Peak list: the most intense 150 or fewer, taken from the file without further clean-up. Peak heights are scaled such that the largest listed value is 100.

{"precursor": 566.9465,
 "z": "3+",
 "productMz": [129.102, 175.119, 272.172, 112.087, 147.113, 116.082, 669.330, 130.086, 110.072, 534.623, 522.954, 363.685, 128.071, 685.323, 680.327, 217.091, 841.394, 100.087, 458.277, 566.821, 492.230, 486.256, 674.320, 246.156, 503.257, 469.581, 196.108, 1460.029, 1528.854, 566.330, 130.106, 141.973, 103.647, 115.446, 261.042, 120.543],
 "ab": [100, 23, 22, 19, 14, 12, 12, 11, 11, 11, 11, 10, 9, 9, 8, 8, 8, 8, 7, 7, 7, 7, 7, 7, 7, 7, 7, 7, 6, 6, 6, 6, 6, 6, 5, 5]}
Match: no peptide assigned
Neutral mass: 1697.818 Da

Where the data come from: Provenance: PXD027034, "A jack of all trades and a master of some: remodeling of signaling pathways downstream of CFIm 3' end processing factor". In terms of species, the sample is from Homo sapiens. Conditions of this sample: material: cultured cells (cell line). Spectra were acquired on Q Exactive HF.